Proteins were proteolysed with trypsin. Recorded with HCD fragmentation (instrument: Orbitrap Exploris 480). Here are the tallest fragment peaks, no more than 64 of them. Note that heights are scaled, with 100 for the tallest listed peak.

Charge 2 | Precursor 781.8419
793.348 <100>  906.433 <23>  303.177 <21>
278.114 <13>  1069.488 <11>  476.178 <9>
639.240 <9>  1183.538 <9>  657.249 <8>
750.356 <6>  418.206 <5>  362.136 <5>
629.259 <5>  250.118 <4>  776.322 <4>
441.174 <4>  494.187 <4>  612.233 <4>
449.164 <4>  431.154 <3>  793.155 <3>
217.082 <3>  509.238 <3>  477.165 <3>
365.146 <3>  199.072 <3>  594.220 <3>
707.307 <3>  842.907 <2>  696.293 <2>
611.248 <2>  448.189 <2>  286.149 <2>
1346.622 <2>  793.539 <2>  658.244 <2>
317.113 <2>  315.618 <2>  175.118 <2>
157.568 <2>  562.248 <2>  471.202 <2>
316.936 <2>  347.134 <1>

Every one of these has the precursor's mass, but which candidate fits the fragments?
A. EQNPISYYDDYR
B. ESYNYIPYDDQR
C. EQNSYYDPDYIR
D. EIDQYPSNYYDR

Selected: B, ESYNYIPYDDQR. Matching b and y ions: 1 for A, 11 for B, 1 for C and 1 for D.

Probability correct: 0.99
Peak annotations: y1 175.118, y2 303.177, y3 418.206, y5 696.293, y6 793.348, y7 906.433, y8 1069.488, y9 1183.538, b2 217.082, b4 494.187, b5 657.249, y2-NH3 286.149, y6-NH3 776.322, b2-H2O 199.072, b3-H2O 362.136, b4-H2O 476.178, b4-NH3 477.165, b5-H2O 639.240, a5 629.259, int. YN-CO 250.118, int. YN 278.114, int. SYN-H2O 347.134, int. SYN 365.146, int. YNY 441.174